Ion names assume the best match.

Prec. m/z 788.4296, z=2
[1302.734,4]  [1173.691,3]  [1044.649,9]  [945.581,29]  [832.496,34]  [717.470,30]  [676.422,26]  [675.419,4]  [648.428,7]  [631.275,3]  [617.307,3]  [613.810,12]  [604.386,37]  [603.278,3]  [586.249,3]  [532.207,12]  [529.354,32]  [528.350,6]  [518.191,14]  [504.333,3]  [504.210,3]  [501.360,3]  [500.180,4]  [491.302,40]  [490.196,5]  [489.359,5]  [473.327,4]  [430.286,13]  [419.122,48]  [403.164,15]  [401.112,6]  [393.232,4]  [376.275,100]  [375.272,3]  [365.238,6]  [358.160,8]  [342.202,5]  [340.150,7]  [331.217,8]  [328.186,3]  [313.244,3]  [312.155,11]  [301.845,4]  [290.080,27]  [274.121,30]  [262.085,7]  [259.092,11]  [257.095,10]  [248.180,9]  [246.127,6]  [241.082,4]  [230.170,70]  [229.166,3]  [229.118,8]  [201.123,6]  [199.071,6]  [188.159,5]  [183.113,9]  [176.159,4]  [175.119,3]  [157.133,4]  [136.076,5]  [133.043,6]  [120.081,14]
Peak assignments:
ion	m/z
imm. C(cam)	133.043
internal EV-CO	201.123
internal EV	229.118
cleaved tag	230.170
internal EE-H2O	241.082
a2	246.127
internal EE	259.092
internal C[+57.0215]E-CO	262.085
b2	274.121
internal C[+57.0215]E	290.080
internal VLD	328.186
internal EEV-H2O	340.150
internal EVL	342.202
internal EEV	358.160
y1	376.275
internal C[+57.0215]EE-H2O	401.112
b3	403.164
internal C[+57.0215]EE	419.122
y2	491.302
a4	504.210
internal C[+57.0215]EEV	518.191
b4	532.207
a5	603.278
y3	604.386
b5	631.275
y4	717.470
y5	832.496
y6	945.581
y7	1044.649
y8	1173.691
y9	1302.734
Possible identities:
  IC[+57.0215]EEVLDLLDK[+229.1629] 99%
Elemental formula: C66[13C]4H119N14[15N]O23S
Calculated monoisotopic mass: 1574.8429 Da
Error: +1.1 ppm
Matched intensity: 71%
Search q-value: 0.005
Protein match: 14-3-3zeta (A0A977THL2)
Measured neutral mass: 1574.845 Da
Order not fixed by the main ion series: I1-C2

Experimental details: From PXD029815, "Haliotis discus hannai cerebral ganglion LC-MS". This one is from Haliotis discus hannai. The sample: run type: fraction series; material: cerebral ganglion; time of day: 00:00 (group D) and 12:00 (group L) mixed in TMT set. Proteins were proteolysed with trypsin. Instrument: LTQ FT (fragmentation by HCD).